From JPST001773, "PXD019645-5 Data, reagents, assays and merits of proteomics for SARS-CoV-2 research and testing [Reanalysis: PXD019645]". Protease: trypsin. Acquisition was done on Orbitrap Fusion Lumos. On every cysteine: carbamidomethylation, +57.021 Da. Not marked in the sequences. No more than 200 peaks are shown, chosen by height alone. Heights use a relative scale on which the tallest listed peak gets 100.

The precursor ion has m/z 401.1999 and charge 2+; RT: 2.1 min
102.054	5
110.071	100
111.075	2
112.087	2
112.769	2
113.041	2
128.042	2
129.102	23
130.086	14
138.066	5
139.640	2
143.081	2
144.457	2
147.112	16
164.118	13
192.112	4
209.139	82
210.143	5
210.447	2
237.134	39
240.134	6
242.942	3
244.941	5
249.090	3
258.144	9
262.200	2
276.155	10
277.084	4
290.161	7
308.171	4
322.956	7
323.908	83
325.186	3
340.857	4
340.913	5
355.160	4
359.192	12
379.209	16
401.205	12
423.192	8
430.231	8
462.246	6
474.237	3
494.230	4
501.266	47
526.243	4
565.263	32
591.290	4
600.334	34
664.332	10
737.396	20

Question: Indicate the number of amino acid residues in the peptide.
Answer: A total of 7 residues.

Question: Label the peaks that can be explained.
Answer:
- immonium H, 110.071
- a2, 209.139
- y5-CH4SO, 501.266
- b2, 237.134
- y6-CH4SO, 600.334
- y5, 565.263
- y1-H2O, 129.102
- b4, 379.209
- y1, 147.112
- y1-NH3, 130.086
- y3-CH4SO, 359.192
- y6, 664.332
- y2, 276.155
- y2-H2O, 258.144
- y4-CH4SO, 430.231
- y3, 423.192
- b3-H2O, 290.161
- b5-CH4SO, 462.246
- immonium E, 102.054
- a2 iso1, 210.143
- b3, 308.171
- y4, 494.230
- b5, 526.243
- int. M(ox)E, 277.084
- b6-CH4SO, 591.290
- int. M(ox)E-CO, 249.090
- immonium H iso1, 111.075
- int. AA, 143.081

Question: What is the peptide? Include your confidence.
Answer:
#1 HVAAM(ox)EK [99%]

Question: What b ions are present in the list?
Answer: b2, b3, b4 and b5.

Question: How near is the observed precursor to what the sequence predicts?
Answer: By calculation the m/z is 401.1998, which means an error of +0.2 ppm.

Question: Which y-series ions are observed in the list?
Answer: y1, y2, y3, y4, y5 and y6.